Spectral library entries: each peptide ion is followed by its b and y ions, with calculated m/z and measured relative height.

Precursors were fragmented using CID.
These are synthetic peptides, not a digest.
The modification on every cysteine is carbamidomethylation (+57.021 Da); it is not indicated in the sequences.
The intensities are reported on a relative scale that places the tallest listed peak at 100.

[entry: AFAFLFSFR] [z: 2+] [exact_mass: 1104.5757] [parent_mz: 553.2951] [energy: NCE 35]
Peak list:
175.12	18% <y1>
219.11	35% <b2>
278.65	1% <y4++>
290.15	24% <b3>
322.19	21% <y2>
409.22	71% <y3>
437.22	36% <b4>
444.24	15% <y7++>
517.78	8% <y8++>
669.37	60% <y5>
697.37	44% <b6>
784.40	29% <b7>
816.44	57% <y6>
887.48	100% <y7>
931.47	24% <b8>

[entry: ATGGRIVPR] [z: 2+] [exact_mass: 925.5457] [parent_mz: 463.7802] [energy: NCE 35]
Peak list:
173.09	10% <b2>
175.12	37% <y1>
222.12	1% <b5++>
230.11	7% <b3>
242.67	1% <y4++>
272.17	55% <y2>
278.66	1% <b6++>
287.14	3% <b4>
320.72	7% <y5++>
328.20	1% <b7++>
349.23	8% <y6++>
371.24	37% <y3>
376.72	4% <b8++>
377.74	20% <y7++>
428.26	21% <y8++>
443.24	69% <b5>
484.32	61% <y4>
556.32	11% <b6>
640.43	1% <y5>
655.39	100% <b7>
697.45	1% <y6>
752.44	21% <b8>
754.47	4% <y7>

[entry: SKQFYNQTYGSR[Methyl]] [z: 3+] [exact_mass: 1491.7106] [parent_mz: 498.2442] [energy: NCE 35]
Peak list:
189.13	11% <y1>
216.13	18% <b2>
246.13	2% <b4++>
248.63	17% <y4++>
276.17	11% <y2>
299.15	12% <y5++>
327.67	3% <b5++>
333.19	100% <y3>
344.19	20% <b3>
363.18	17% <y6++>
384.69	13% <b6++>
420.20	41% <y7++>
448.72	53% <b7++>
491.26	33% <b4>
496.25	3% <y4>
575.27	17% <y9++>
580.77	46% <b9++>
597.30	65% <y5>
609.28	8% <b10++>
639.30	50% <y10++>
652.80	7% <b11++>
654.32	37% <b5>
703.35	2% <y11++>
725.36	8% <y6>
768.37	13% <b6>
839.40	3% <y7>
896.43	9% <b7>
997.47	5% <b8>

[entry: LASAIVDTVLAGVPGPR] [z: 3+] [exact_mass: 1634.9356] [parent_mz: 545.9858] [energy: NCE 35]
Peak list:
185.13	1% <b2>
213.63	8% <y4++>
263.16	1% <y5++>
327.19	1% <y7++>
329.19	4% <y3>
343.20	1% <b4>
383.73	5% <y8++>
426.25	100% <y4>
433.27	1% <y9++>
456.28	5% <b5>
483.79	4% <y10++>
525.31	12% <y5>
555.35	5% <b6>
582.34	66% <y6>
590.84	3% <y12++>
653.37	18% <y7>
670.38	1% <b7>
726.41	4% <y15++>
766.46	10% <y8>
771.42	3% <b8>
870.49	12% <b9>
983.58	7% <b10>
1111.64	16% <b12>
1210.70	4% <b13>

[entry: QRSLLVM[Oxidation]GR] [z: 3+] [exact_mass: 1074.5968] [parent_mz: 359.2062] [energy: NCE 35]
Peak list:
175.12	17% <y1>
186.60	2% <b3++>
190.09	7% <y3++>
232.14	17% <y2>
239.63	50% <y4++>
243.15	9% <b4++>
296.17	19% <y5++>
299.69	46% <b5++>
349.22	72% <b6++>
352.71	26% <y6++>
372.20	6% <b3>
379.18	100% <y3>
396.23	6% <y7++>
422.74	17% <b7++>
474.28	11% <y8++>
478.24	89% <y4>
485.28	46% <b4>
591.33	7% <y5>
598.37	43% <b5>
697.44	2% <b6>